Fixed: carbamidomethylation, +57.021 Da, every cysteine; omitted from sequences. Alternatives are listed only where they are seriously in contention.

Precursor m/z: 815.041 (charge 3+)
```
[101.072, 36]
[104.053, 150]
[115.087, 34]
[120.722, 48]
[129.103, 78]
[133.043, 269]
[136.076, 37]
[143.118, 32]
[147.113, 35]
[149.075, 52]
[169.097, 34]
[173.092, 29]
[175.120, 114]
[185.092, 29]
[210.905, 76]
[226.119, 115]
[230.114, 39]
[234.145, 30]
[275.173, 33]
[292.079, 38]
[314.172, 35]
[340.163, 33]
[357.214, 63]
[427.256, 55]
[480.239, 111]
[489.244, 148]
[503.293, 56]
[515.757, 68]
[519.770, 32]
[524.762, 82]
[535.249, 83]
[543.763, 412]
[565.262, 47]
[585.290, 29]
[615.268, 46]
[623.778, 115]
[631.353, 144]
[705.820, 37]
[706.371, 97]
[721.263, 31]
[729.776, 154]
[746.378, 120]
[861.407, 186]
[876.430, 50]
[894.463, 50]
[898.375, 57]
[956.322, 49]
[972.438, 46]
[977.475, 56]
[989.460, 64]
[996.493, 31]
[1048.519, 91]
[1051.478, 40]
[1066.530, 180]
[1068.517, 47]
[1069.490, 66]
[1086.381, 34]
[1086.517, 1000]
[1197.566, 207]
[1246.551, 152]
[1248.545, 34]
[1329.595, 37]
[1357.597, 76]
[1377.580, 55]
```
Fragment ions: y1+ (175.120) | y4+ (503.293) | y5+ (631.353) | y6+ (746.378) | y7+ (861.407) | y8+ (989.460) | y9+ (1086.517) | y9++ (543.763) | y10+ (1246.551) | y10++ (623.778) | y11+ (1377.580) | b7+ (706.371) | b11+ (1066.530) | b12+ (1197.566) | b13+ (1357.597) | y8-NH3+ (972.438) | y9-H2O+ (1068.517) | y9-NH3+ (1069.490) | y9-NH3++ (535.249) | y10-NH3++ (615.268) | b9-H2O+ (876.430) | b10-H2O+ (977.475) | b10-H2O++ (489.244) | b11-H2O+ (1048.519) | b11-H2O++ (524.762) | b17-NH3++ (898.375) | int TA (173.092) | int PQ (226.119) | int MC (292.079) | immonium Q (101.072) | immonium M (104.053) | immonium C(cam) (133.043)
Likeliest peptide: NGVQHGLSTTAMCPQDDQNTIR, strong
Mods: only the fixed ones; Formula: C97H159N33O37S2; Monoisotopic mass: 2442.1016 Da; Matched intensity: 74%; Protein: Collagen alpha-1(XV) chain-like (LOC116299675, A0A6P8IAL6); Residues: 160-181; Neutral mass: 2442.101 Da; Order not fixed by the main ion series: N1-L7, S8-A11, N19-I21

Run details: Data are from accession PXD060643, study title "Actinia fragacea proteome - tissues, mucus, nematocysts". The origin of the sample is Actinia fragacea. Conditions of this sample: extract: SDT buffer protein extract, trypsin digest. Proteins were proteolysed with trypsin. The instrument was Q Exactive HF, and the fragmentation method was HCD.